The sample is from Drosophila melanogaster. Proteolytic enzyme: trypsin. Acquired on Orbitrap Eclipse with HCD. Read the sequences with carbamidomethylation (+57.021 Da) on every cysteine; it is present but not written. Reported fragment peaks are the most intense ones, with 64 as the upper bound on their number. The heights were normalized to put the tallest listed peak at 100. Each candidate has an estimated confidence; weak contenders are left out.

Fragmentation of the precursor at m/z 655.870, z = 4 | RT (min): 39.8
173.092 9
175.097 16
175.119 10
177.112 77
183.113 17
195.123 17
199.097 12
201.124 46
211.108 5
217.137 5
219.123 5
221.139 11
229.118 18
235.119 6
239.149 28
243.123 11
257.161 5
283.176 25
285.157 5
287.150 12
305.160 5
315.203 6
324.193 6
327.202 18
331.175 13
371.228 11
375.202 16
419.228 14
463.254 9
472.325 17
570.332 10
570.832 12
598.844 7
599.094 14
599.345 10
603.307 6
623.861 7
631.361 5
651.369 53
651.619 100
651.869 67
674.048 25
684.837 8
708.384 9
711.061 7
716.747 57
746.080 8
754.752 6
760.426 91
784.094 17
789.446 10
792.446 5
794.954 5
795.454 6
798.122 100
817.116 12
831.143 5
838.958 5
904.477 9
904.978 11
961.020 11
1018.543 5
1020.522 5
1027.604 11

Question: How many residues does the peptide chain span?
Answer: Residues: 23.

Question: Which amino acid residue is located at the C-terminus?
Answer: R, that is, arginine.

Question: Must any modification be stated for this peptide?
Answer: No, nothing to report.

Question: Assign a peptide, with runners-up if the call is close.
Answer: EVIMKQFRSGSSRVLITTDLLAR
Reliability: 0.99

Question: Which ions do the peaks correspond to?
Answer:
- y1, 175.12
- a2, 201.12
- b2-H2O, 211.11
- b2, 229.12
- internal KQ, 257.16
- b3-H2O, 324.19
- internal SSR, 331.18
- y4, 472.33
- y21 4+, 598.84
- y21 4+ isotope, 599.09
- y21 4+ 2nd isotope, 599.35
- y17 3+, 631.36
- prec-H2O 4+, 651.37
- prec-NH3 4+, 651.62
- prec-NH3 4+ isotope, 651.87
- y18 3+, 674.05
- y19 3+, 716.75
- b20 3+, 754.75
- y20 3+, 760.43
- y7, 789.45
- b21 3+, 792.45
- y15 2+, 794.95
- y15 2+ isotope, 795.45
- y21 3+, 798.12
- y22 3+, 831.14